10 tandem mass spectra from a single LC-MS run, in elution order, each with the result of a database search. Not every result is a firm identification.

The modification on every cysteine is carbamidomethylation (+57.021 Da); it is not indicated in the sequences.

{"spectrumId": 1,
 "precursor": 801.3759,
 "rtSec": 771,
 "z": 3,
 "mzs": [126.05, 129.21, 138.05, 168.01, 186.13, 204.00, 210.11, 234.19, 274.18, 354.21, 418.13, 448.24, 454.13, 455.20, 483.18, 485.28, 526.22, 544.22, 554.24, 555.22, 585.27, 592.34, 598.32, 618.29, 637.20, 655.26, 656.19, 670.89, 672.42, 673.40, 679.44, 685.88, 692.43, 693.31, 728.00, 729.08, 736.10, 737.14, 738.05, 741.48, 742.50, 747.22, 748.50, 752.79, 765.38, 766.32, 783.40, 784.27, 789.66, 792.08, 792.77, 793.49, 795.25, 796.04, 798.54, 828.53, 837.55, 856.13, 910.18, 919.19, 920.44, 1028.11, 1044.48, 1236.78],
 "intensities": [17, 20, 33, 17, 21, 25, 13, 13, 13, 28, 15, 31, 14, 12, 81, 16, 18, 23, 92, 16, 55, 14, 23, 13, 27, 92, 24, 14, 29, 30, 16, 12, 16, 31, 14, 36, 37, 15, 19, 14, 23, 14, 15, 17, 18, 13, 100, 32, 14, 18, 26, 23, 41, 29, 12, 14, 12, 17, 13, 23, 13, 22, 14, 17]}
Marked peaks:
234.19: y2
679.44: y12^2+
585.27: b5
1044.48: b9
692.43: b12^2+
798.54: b14^2+
856.13: b15^2+
1028.11: b18^2+
685.88: b18^3+
673.40: y6-18
783.40: b7-18
129.21: a1 or y1-18
795.25: precursor-18^3+
784.27: b7-18 13C
Best match: RKANDESNEHSDVIDSQELSK with an M+1 precursor
Posterior probability: 0.25
Next best: RKANDESNEHSDVIDSQ(deam)ELSK (confidence 0.15)
Precursor neutral mass: 2401.106 Da (M+1 peak)

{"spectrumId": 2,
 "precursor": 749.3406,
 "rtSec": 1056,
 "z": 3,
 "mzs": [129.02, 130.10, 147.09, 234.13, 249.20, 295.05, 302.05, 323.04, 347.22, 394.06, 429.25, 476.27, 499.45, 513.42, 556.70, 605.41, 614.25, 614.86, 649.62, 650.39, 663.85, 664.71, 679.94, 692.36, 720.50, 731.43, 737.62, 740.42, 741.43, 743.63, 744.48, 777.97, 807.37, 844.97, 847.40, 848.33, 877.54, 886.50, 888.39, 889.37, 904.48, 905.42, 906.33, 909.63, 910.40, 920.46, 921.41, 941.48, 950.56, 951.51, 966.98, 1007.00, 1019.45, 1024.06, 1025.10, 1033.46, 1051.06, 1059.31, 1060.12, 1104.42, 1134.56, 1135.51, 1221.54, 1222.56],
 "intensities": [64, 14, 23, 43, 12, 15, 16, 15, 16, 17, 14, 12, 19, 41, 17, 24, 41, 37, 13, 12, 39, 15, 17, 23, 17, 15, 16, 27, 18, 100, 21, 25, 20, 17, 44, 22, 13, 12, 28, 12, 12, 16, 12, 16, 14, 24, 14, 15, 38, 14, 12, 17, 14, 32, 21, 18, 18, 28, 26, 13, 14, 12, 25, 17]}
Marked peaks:
147.09: y1
234.13: y2
347.22: y3
476.27: y4
692.36: y6
807.37: y7
920.46: y8
1019.45: y9
1134.56: y10
1221.54: y11
679.94: y12^2+
844.97: y15^2+
909.63: y16^2+
966.98: y17^2+
1024.06: y18^2+
1059.31: y19^2+
429.25: b4
323.04: b6^2+
888.39: b8
513.42: b9^2+
556.70: b10^2+
614.25: b11^2+
663.85: b12^2+
720.50: b13^2+
777.97: b14^2+
950.56: b17^2+
1007.00: b18^2+
129.02: y1-18
941.48: b17-18^2+
605.41: y5 or b11-18^2+
743.63: precursor-18^3+
889.37: b8 13C
921.41: y8 13C
1135.51: y10 13C
1222.56: y11 13C
Best match: KANDESNEHSDVIDSQ(deam)ELSK
Posterior probability: 0.98
Calculated mass: 2244.9982 Da
Mass error: +0.8 ppm
Species: Homo sapiens
Precursor neutral mass: 2245.000 Da

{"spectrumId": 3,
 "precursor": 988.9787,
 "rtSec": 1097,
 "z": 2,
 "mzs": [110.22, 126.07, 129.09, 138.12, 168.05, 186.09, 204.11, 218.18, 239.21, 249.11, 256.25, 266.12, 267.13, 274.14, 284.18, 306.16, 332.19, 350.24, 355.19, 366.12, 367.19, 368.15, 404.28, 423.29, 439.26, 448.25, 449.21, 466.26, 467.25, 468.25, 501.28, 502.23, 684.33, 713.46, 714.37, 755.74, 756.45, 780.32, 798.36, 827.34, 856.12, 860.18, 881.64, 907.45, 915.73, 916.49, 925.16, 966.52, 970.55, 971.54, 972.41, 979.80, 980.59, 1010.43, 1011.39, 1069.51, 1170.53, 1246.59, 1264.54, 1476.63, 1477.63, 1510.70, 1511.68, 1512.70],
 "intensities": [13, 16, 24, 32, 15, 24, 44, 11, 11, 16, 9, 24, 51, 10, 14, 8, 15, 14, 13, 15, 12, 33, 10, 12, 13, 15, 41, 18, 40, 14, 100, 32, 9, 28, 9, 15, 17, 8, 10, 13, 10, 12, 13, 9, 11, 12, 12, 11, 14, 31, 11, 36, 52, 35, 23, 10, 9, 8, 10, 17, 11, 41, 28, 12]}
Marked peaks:
218.18: y2
404.28: y3
501.28: y4
713.46: y6
827.34: y7
1069.51: y10
1170.53: y11
1510.70: y14
856.12: y16^2+
267.13: b2
368.15: b3
467.25: b4
1264.54: b12
1476.63: b14
129.09: y1-18
249.11: b2-18
350.24: b3-18
449.21: b4-18
1246.59: b12-18
239.21: a2
439.26: a4
979.80: precursor-18^2+
468.25: b4 13C
502.23: y4 13C
714.37: y6 13C
1477.63: b14 13C
1511.68: y14 13C
Best match: HQ(deam)TVPQ(deam)NTGGKNPDPWAK
Posterior probability: 0.65
Next best: HQ(deam)TVPQN(deam)TGGKNPDPWAK (confidence 0.30)
Species: Homo sapiens
Precursor neutral mass: 1975.943 Da

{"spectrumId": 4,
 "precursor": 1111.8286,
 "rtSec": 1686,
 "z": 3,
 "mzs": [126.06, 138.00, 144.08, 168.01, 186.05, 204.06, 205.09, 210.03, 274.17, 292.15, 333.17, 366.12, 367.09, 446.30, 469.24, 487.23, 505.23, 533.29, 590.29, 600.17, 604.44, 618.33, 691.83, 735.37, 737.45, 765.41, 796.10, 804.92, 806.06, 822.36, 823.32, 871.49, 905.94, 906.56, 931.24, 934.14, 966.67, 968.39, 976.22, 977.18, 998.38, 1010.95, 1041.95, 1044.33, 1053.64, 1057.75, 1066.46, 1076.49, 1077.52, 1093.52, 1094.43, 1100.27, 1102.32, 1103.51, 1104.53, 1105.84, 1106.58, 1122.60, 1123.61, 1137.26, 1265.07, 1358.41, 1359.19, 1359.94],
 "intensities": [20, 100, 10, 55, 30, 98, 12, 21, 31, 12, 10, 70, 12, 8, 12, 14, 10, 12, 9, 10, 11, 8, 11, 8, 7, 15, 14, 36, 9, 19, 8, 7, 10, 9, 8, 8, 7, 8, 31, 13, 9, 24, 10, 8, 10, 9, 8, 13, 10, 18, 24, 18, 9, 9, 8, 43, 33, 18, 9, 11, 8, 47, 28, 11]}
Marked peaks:
333.17: y3
446.30: y4
533.29: y5
604.44: y6
735.37: y7
822.36: y8
1122.60: y11
976.22: y18^2+
1044.33: y19^2+
1137.26: y21^2+
1358.41: y25^2+
905.94: y25^3+
1053.64: y30^3+
505.23: b6
618.33: b7
931.24: b10
691.83: b14^2+
1041.95: b20^2+
487.23: b6-18
600.17: b7-18
590.29: a7
823.32: y8 13C
1123.61: y11 13C
Best match: SSQ(deam)GGSLPSEEKGHPQEESEESNVSMASLGEK with an M+1 precursor
Posterior probability: 0.75
Next best: SSQ(deam)GGSLPSEEKGHPQ(deam)EESEESNVSMASLGEK (confidence 0.15)
Species: Homo sapiens
Precursor neutral mass: 3332.464 Da (M+1 peak)

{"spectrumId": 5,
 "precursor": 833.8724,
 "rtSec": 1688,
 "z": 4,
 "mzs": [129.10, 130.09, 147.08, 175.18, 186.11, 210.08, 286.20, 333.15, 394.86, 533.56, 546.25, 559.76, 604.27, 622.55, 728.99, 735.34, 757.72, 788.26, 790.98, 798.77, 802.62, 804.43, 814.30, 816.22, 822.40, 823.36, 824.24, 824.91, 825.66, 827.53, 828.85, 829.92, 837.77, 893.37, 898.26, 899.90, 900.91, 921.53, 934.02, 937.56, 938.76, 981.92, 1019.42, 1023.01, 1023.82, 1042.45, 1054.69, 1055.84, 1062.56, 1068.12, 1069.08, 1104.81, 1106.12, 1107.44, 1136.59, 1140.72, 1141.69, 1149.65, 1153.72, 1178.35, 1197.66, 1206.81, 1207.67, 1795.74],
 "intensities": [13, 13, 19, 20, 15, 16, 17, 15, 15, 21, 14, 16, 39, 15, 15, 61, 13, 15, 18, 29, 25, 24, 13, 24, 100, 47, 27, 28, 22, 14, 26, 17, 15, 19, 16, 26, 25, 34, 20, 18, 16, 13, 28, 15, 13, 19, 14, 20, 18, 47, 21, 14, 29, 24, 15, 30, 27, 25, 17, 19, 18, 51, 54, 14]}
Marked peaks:
147.08: y1
333.15: y3
604.27: y6
735.34: y7
822.40: y8
921.53: y9
175.18: b2
1106.12: b21^2+
1149.65: b22^2+
1206.81: b23^2+
837.77: b24^3+
129.10: y1-18
130.09: y1-17
286.20: b3-18
1042.45: b11-18
1140.72: b22-18^2+
1197.66: b23-18^2+
798.77: y15^2+ or b23-18^3+
804.43: b16^2+ or y8-18
823.36: y8 13C
Best match: SSQ(deam)GGSLPSEEKGHPQEESEESNVSMASLGEK
Posterior probability: 0.75
Next best: SSQGGSLPSEEKGHPQ(deam)EESEESNVSMASLGEK (confidence 0.15)
Species: Homo sapiens
Precursor neutral mass: 3331.460 Da

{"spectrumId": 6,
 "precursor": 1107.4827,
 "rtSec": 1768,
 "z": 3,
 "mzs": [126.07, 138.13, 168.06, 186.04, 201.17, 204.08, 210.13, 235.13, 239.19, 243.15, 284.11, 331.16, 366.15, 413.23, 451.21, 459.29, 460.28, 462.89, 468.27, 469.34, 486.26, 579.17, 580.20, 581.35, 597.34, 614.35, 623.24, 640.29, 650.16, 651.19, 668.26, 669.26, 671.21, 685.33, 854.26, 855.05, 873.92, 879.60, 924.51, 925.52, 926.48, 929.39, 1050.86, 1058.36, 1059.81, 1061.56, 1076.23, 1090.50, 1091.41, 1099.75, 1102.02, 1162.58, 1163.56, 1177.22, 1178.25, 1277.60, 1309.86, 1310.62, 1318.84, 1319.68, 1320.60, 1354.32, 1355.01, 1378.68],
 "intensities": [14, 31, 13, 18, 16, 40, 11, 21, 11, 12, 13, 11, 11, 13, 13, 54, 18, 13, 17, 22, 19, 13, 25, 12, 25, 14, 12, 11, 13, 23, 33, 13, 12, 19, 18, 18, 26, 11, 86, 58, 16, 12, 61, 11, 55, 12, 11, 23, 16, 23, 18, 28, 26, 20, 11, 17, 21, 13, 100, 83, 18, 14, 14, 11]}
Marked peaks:
138.13: y2^2+
459.29: y4
924.51: y9
462.89: y9^2+
1061.56: y10
1162.58: y11
1277.60: y12
1378.68: y13
1177.22: y21^2+
1318.84: y24^2+
879.60: y24^3+
1354.32: y25^2+
201.17: b2
486.26: b5
614.35: b6
685.33: b7
468.27: b5-18
597.34: b6-17
668.26: b7-17
460.28: y4 13C
669.26: b7-17 13C
925.52: y9 13C
1163.56: y11 13C
Best match: AEGNNQAPGEEEEEEEEATN(deam)THPPASLPSQK
Posterior probability: 0.85
Calculated mass: 3319.4236 Da
Mass error: +0.8 ppm
Species: Homo sapiens
Precursor neutral mass: 3319.426 Da

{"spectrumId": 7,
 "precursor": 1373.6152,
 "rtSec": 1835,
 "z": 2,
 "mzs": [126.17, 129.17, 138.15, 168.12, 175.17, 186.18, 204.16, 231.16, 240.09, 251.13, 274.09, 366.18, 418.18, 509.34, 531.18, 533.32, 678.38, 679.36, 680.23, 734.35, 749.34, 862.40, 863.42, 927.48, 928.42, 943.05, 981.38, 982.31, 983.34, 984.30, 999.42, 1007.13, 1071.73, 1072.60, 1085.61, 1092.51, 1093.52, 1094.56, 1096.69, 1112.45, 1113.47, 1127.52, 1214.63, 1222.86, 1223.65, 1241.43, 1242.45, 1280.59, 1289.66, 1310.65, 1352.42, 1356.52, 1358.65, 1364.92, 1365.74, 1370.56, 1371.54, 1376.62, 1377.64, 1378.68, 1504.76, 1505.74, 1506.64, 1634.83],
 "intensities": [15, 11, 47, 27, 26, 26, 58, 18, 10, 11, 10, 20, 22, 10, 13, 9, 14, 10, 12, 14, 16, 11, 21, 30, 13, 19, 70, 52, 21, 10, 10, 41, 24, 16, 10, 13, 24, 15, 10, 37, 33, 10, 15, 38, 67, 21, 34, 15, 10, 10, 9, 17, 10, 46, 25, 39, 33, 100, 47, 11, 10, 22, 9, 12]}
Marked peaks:
175.17: y1
418.18: y3
531.18: y4
678.38: y5
749.34: y6
863.42: y7
1093.52: y9
1376.62: y12
1505.74: y13
1634.83: y14
943.05: y16^2+
1007.13: y17^2+
1071.73: y18^2+
1222.86: y21^2+
1280.59: y22^2+
862.40: b8
999.42: b9
1112.45: b10
1241.43: b11
1370.56: b12
1358.65: y12-18
981.38: b9-18
274.09: a3
734.35: b7 or b13^2+
1364.92: precursor-18^2+
982.31: b9-18 13C
1371.54: b12 13C
1377.64: y12 13C
Best match: GEDSSEEKHLEEPGETQ(deam)NAFLNER
Posterior probability: 0.75
Precursor neutral mass: 2745.216 Da

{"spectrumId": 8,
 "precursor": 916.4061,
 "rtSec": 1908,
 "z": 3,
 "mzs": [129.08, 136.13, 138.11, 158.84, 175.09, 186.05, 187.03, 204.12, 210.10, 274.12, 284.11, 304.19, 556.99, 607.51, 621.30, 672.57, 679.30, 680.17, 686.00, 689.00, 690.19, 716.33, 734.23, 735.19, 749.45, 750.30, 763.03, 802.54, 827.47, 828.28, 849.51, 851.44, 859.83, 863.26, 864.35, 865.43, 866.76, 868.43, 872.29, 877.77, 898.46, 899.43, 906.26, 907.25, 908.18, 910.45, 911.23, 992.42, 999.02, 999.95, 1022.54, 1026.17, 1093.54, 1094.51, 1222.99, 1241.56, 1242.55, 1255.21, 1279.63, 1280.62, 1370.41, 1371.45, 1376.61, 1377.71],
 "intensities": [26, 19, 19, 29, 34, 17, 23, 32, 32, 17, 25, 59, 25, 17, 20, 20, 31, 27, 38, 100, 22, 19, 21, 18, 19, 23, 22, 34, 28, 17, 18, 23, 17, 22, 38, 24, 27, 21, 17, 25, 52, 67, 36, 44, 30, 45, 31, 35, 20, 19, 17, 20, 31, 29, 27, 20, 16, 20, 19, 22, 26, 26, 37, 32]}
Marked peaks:
175.09: y1
304.19: y2
210.10: y3^2+
679.30: y5
750.30: y6
864.35: y7
992.42: y8
1093.54: y9
1279.63: y11
1376.61: y12
689.00: y12^2+
1222.99: y21^2+
1280.62: y22^2+
187.03: b2
734.23: b7
556.99: b10^2+
1241.56: b11
621.30: b11^2+
1370.41: b12
686.00: b12^2+
763.03: b14^2+
827.47: b15^2+
877.77: b16^2+
999.02: b18^2+
284.11: b3-18
274.12: a3
865.43: y7 13C
1242.55: b11 13C
1371.45: b12 13C
1377.71: y12 13C
Best match: GEDSSEEKHLEEPGETQNAFLN(deam)ER with an M+1 precursor
Posterior probability: 0.90
Calculated mass: 2745.2002 Da
Species: Homo sapiens
Precursor neutral mass: 2746.196 Da (M+1 peak)

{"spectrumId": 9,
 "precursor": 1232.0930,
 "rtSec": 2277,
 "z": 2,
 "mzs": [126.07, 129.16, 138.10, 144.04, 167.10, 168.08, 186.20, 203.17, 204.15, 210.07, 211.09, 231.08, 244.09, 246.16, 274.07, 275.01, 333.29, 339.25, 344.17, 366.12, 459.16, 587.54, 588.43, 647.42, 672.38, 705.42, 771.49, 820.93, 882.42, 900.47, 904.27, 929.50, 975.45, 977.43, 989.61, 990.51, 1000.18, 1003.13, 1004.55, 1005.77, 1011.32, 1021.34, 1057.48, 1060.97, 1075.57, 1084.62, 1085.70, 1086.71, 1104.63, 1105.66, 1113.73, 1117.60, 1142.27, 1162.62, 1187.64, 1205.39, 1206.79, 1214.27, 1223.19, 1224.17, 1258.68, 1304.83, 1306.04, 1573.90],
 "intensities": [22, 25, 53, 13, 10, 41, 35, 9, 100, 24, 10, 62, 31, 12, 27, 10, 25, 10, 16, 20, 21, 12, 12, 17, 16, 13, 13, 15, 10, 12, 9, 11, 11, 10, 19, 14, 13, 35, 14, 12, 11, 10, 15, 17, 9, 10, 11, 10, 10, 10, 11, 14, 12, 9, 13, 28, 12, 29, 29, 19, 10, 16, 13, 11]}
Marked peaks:
246.16: y2
333.29: y3
647.42: y6
989.61: y9
1104.63: y10
1205.39: y11
1304.83: y12
1003.13: y18^2+
231.08: b2
344.17: b3
459.16: b4
587.54: b5
771.49: b7
900.47: b8
1258.68: b11
1573.90: b14
129.16: y1-18
1187.64: y11-18
882.42: b8-18
203.17: a2
1223.19: precursor-18^2+
990.51: y9 13C
Best match: TEIDKPSQ(deam)MQVTDVQDNSISVK
Posterior probability: 0.85
Calculated mass: 2462.1846 Da
Mass error: -5.4 ppm
Species: Homo sapiens
Precursor neutral mass: 2462.171 Da

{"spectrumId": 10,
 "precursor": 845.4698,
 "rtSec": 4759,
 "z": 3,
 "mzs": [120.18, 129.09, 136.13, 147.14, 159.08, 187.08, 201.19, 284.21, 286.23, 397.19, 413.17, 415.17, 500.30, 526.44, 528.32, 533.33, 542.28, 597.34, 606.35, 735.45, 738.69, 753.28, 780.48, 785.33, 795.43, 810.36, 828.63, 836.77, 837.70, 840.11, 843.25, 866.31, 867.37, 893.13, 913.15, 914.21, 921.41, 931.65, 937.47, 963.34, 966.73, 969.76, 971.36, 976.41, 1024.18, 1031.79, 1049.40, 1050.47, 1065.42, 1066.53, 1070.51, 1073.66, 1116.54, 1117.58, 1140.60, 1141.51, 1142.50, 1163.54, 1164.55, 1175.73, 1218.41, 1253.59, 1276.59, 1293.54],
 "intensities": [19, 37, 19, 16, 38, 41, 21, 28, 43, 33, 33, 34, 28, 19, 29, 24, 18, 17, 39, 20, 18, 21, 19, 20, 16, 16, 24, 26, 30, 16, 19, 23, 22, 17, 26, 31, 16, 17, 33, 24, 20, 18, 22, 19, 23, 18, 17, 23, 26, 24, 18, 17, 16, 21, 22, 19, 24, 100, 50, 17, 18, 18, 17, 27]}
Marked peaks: none
Best match: no peptide assigned
Precursor neutral mass: 2533.388 Da

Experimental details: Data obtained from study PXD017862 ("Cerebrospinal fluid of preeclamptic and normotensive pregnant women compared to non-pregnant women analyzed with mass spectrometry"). The sample was prepared from Homo sapiens. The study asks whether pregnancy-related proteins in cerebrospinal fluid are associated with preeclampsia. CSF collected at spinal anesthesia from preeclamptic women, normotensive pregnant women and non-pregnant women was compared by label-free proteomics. CSF (1 mL) taken before anesthetic administration, centrifuged within one hour, stored at -80 °C; label-free LC-MS/MS on an Orbitrap Fusion Lumos. The sample: material: cerebrospinal fluid. Digestion protease: trypsin. The fragmentation method was HCD, and the measurements were made on Orbitrap Fusion Lumos. MS2 resolution: low (0.5 m/z tolerance).